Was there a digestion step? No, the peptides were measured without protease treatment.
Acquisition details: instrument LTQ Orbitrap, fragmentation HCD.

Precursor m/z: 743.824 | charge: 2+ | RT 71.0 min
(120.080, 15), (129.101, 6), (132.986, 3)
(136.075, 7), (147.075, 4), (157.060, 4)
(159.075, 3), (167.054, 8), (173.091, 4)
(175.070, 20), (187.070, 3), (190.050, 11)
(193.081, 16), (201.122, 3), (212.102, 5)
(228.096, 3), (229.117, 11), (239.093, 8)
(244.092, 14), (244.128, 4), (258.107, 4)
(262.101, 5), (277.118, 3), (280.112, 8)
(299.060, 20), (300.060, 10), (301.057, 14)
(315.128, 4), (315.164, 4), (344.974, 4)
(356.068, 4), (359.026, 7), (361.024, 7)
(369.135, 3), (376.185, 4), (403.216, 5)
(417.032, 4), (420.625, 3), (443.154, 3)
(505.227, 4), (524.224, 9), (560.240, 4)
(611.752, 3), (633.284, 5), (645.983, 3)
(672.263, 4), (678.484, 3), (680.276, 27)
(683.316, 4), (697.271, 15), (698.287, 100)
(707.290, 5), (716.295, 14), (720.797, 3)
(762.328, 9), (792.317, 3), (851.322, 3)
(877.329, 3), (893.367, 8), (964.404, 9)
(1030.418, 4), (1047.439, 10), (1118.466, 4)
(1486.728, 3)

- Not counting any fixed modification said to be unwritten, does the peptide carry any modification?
  No, nothing to report.

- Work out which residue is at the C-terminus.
  Serine, S.

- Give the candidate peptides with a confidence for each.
  LDFEQEMATAASSS 99%

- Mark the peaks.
  120.080  imm F
175.070  y(2)-H2O
193.081  y(2)
201.122  a(2)
229.117  b(2)
244.128  int ATA
262.101  y(3)-H2O
280.112  y(3)
315.164  int ATAA
376.185  b(3)
505.227  b(4)
633.284  b(5)
762.328  b(6)
893.367  b(7)
964.404  b(8)
1047.439  b(9)-H2O

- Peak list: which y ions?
  y2 and y3.

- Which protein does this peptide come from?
  Actin, cytoplasmic 2 (ACTG1, P63261), residues 221 to 234 (not unique: other genes encoding it, 2).

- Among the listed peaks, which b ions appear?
  b2, b3, b4, b5, b6, b7 and b8.

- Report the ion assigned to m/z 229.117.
  The peak at m/z 229.117 belongs to b(2), i.e. the first 2 residues (LD), charge 1+.